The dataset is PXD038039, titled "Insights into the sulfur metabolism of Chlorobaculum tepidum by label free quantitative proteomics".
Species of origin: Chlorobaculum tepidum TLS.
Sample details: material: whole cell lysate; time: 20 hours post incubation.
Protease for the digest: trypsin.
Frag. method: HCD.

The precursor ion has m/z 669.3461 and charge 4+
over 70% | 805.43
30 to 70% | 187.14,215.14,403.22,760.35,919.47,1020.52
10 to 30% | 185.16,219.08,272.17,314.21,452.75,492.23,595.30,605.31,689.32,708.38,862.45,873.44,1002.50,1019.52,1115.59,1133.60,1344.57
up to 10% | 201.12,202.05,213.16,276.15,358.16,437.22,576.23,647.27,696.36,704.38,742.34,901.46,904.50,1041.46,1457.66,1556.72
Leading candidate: TLVLSTDPAHSLADSFDVPLGHEPR
Estimated confidence: strong, 90%
Modified residues: none
Chemical formula: C118H184N32O39
Matched intensity: 46%
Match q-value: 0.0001
Neutral mass: 2673.355 Da
Explained peaks: 185.16 (int. LV-28), 187.14 (a2), 201.12 (int. LS), 213.16 (int. LV), 215.14 (b2), 272.17 (y2), 314.21 (b3), 403.22 (y7^2+), 452.75 (y8^2+), 595.30 (y5), 708.38 (y6), 805.43 (y7), 904.50 (y8), 1002.50 (y9-17), 1019.52 (y9)
Probable second peptide in the scan: AM[+15.9949]LEDIAILTGGTVISEEK (3+), giving 219.08 (b2), 276.15 (y2), 492.23 (y4), 576.23 (b5), 605.31 (y5), 689.32 (b6), 704.38 (y6), 760.35 (b7), 862.45 (y8), 873.44 (b8), 919.47 (y9), 1020.52 (y10), 1133.60 (y11)